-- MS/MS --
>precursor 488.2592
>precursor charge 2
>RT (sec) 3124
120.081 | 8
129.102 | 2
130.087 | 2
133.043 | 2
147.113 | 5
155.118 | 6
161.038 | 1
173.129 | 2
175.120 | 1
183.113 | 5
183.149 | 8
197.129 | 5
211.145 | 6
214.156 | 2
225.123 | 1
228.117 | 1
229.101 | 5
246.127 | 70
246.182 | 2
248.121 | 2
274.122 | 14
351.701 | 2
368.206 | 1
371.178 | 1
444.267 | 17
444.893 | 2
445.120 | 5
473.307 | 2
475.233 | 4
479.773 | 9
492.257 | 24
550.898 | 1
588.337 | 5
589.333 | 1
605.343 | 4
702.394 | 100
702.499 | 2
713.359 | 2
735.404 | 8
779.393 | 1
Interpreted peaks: 175.120 y1 +R, 492.257 y4 +PGY, 605.343 y5 +L, 702.394 y6 +P, 351.701 y6++, 274.122 b2 +C(+57.02)L, 371.178 b3 +P, 475.233 y4-NH3, 133.043 a1, 246.127 a2, 183.149 int LP-CO, 211.145 int LP
Proposed peptide: C(+57.02)LPLPGYR, 95%
Mods: carbamidomethylation on C1; Molecular formula: C44H70N12O11S; Error: +3.1 ppm; Bond coverage: 4 of 7; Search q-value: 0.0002; From protein: Plastin-2 (LCP1, P13796); Cleavage: one end was not made by the enzyme

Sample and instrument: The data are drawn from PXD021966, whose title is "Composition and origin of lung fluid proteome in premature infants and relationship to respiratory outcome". The sample was obtained from Homo sapiens. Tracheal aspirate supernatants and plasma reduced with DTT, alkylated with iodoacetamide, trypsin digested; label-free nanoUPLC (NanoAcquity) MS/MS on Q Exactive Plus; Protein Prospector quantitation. Conditions of this sample: material: tracheal aspirate; clinical group: intubated premature infant with lung injury. Enzymatic digestion was performed using trypsin. Fragmented using HCD.